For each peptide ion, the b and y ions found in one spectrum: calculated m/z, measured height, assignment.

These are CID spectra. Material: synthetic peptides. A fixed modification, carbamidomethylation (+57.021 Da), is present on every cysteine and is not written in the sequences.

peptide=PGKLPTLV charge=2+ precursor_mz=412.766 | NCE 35
155.0815 1 b_2
231.1703 11 y_2
283.1765 8 b_3
297.6841 15 b_6++
332.2180 13 y_3
354.2262 100 b_7++
396.2605 17 b_4
429.2708 15 y_4
493.3133 3 b_5
542.3548 3 y_5
594.3610 13 b_6
670.4498 4 y_6
707.4450 13 b_7
727.4713 15 y_7

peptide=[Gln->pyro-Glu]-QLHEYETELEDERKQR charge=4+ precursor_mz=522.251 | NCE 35
175.1190 2 y_1
246.1161 2 b_4++
277.8192 2 y_6+++
294.1904 7 y_4++
303.1775 8 y_2
358.7117 100 y_5++
362.1823 3 b_3
392.1690 8 b_6++
401.5423 4 y_9+++
416.2252 13 y_6++
431.2725 2 y_3
435.2249 17 y_10+++
442.6929 9 b_7++
478.2391 3 y_11+++
480.7465 52 y_7++
491.2249 4 b_4
507.2142 10 b_8++
532.5935 2 y_12+++
537.2885 94 y_8++
563.7562 3 b_9++
575.6077 2 y_13+++
595.2759 1 b_14+++
601.8098 65 y_9++
628.2775 1 b_10++
652.3337 48 y_10++
654.2882 19 b_5
658.9887 2 y_15+++
716.4162 2 y_5
750.3123 1 b_12++
783.3308 21 b_6
828.3629 3 b_13++
884.3785 6 b_7
1013.4211 9 b_8

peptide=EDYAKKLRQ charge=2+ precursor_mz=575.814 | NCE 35
245.0768 4 b_2
303.1775 7 y_2
336.7294 6 y_5++
372.2480 6 y_6++
408.1401 10 b_3
416.2616 20 y_3
453.7796 100 y_7++
479.1772 10 b_4
502.7798 41 b_8++
511.2931 25 y_8++
544.3566 37 y_4
607.2722 2 b_5
672.4515 18 y_5
735.3672 3 b_6
743.4886 11 y_6
848.4512 5 b_7
906.5519 4 y_7
1004.5524 9 b_8

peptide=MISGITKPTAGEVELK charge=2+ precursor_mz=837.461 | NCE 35
260.1969 4 y_2
389.2395 13 y_3
472.2584 5 y_9++
488.3079 7 y_4
502.2694 10 b_5
586.8297 1 y_11++
603.3171 8 b_6
617.3505 1 y_5
643.3447 3 b_13++
671.8824 10 y_13++
674.3719 5 y_6
707.8660 5 b_14++
715.3985 33 y_14++
731.4120 9 b_7
745.4091 3 y_7
771.9405 3 y_15++
828.4648 22 b_8
846.4567 2 y_8
929.5125 2 b_9
943.5095 100 y_9
1000.5496 3 b_10
1057.5710 1 b_11
1071.6045 20 y_10
1172.6521 45 y_11
1186.6136 9 b_12
1285.7362 7 y_12
1342.7577 3 y_13
1414.7246 15 b_14
1429.7897 9 y_14
1527.8087 6 b_15

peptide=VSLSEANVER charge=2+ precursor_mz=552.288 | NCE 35
175.1190 7 y_1
187.1077 9 b_2
300.1918 4 b_3
304.1616 22 y_2
359.1799 4 y_6++
387.2238 14 b_4
402.6960 3 y_7++
403.2299 13 y_3
459.2380 91 y_8++
502.7540 11 y_9++
516.2664 22 b_5
517.2729 46 y_4
587.3035 9 b_6
588.3100 85 y_5
701.3464 4 b_7
717.3526 51 y_6
800.4149 11 b_8
804.3846 100 y_7
917.4687 41 y_8
929.4575 8 b_9
1004.5007 11 y_9

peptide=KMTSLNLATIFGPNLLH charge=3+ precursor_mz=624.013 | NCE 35
269.1608 2 y_2
297.1739 6 y_5++
325.6847 3 y_6++
382.2449 2 y_3
394.7204 1 b_7++
399.2189 19 y_7++
430.2390 2 b_8++
448.2224 1 b_4
455.7609 4 y_8++
480.7628 4 b_9++
496.2878 2 y_4
506.2847 8 y_9++
537.3048 31 b_10++
541.8033 1 y_10++
561.3065 3 b_5
593.3406 54 y_5
598.3453 1 y_11++
610.8390 54 b_11++
639.3497 24 b_12++
650.3621 82 y_6
675.3494 4 b_6
788.4335 3 b_7
797.4304 100 y_7
801.4396 8 b_15++
857.9816 1 b_16++
859.4706 6 b_8
910.5145 4 y_8
960.5182 10 b_9
1011.5622 4 y_9
1073.6023 9 b_10
1277.6923 2 b_12

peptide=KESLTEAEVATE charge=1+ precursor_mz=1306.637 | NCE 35
458.2609 2 b_4
559.3086 3 b_5
688.3512 11 b_6
759.3883 13 b_7
888.4309 35 b_8
987.4993 100 b_9
1058.5364 85 b_10
1159.5841 64 b_11

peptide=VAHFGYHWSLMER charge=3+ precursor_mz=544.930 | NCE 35
308.1717 18 b_3
406.6956 27 b_7++
411.2024 9 y_6++
435.2020 12 y_3
455.2401 6 b_4
479.7318 6 y_7++
499.7352 24 b_8++
512.2616 61 b_5
548.2861 3 y_4
561.2635 3 y_8++
589.7742 30 y_9++
599.7933 6 b_10++
635.3181 61 y_5
663.3084 100 y_10++
665.3135 3 b_11++
675.3250 6 b_6
729.8348 9 b_12++
731.8379 67 y_11++
767.3564 15 y_12++
812.3839 18 b_7
821.3975 33 y_6